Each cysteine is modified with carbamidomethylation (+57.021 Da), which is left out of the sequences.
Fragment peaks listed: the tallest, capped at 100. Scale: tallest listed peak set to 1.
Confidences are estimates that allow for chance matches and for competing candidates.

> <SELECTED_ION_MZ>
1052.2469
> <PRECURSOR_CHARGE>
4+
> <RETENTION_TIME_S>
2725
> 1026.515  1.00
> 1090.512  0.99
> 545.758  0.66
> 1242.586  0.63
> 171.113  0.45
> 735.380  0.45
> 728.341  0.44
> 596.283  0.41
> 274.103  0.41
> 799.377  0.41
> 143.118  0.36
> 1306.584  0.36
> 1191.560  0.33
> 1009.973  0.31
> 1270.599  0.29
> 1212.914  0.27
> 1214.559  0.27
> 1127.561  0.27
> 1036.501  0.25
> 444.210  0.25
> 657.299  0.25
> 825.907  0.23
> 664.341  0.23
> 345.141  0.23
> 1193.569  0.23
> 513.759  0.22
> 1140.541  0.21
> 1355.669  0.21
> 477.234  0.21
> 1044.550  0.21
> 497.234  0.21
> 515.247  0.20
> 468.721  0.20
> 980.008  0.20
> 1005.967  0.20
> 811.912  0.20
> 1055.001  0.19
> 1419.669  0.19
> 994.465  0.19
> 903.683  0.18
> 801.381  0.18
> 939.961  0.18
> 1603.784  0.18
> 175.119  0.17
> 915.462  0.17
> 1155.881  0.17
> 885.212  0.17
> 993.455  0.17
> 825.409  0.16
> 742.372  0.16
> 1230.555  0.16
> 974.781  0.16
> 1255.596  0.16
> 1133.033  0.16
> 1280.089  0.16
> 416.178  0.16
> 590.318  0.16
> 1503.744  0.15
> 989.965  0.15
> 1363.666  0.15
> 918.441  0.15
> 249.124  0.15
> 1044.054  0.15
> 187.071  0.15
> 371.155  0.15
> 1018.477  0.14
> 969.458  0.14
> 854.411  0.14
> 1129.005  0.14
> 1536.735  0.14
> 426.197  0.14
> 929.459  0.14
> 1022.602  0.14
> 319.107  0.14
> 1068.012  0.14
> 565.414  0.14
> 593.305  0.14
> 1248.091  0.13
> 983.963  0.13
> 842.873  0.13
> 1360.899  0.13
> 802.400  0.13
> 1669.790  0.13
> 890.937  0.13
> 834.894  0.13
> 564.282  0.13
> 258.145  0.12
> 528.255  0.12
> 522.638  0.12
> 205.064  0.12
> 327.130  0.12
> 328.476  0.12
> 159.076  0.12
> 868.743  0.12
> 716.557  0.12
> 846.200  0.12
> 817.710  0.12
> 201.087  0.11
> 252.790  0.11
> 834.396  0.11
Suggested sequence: VASGEAGGITQHIGAYHVETENGM(ox)ITFLDTPGHAAFTSM(ox)R
Probability: 0.90
Mods: oxidation on M24 and oxidation on M39 | Chemical formula: C181H277N51O61S2 | Intensity explained: 58% | Bond coverage: 18 of 39 | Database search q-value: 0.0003 | Protein match: Translation initiation factor IF-2 (infB, P0A706) | Protein positions: 416-455 | Protein's organism: Escherichia coli | Order taken from the database: V1-A2, G4-E5, G7-I9, T10-H17, V18-M24, T26-F27, F36-M39
Marked peaks: 1026.515 y10-CH4SO; 1090.512 y10; 545.758 y10++; 1242.586 y12-CH4SO; 171.113 b2; 735.380 y7-CH4SO; 728.341 y6; 596.283 y11++; 274.103 int SGE; 799.377 y7; 143.118 a2; 1306.584 y12; 1191.560 y11; 1127.561 y11-CH4SO; 444.210 b5; 657.299 y5; 825.907 b17++ isotope; 664.341 y6-CH4SO; 345.141 int TEN; 513.759 y10-CH4SO++; 1355.669 y13-CH4SO; 477.234 int TFLD; 497.234 y9++; 515.247 b6; 468.721 y8++; 1419.669 y13; 994.465 y9 isotope; 1603.784 y15-CH4SO; 175.119 y1; 993.455 y9; 825.409 b17++; 742.372 b9; 371.155 int DTPG; 426.197 b5-H2O; 929.459 y9-CH4SO; 319.107 int NGM(ox); 593.305 y5-CH4SO; 983.963 y18-H2O++; 802.400 y15-CH4SO++; 890.937 y16++; 834.894 y15++ isotope; 564.282 y11-CH4SO++; 258.145 b3; 327.130 int TEN-H2O; 834.396 y15++

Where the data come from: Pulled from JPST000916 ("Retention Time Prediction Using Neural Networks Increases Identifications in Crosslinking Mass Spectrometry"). Sample organism: Escherichia coli. E. coli K-12 lysate SEC-fractionated, crosslinked with DSS, pooled, reduced/alkylated, LysC/trypsin digested, SCX and hSAX fractionated; nano-RP C18 50 cm LC, Q Exactive HF (or Fusion Lumos), top10 stepped-HCD, precursors z=3-6. Sample conditions: material: Fanconi anaemia monoubiquitin ligase complex; extract: SCX fractionation; fraction: SCX 25 to 28. Peptides were generated by digestion with trypsin.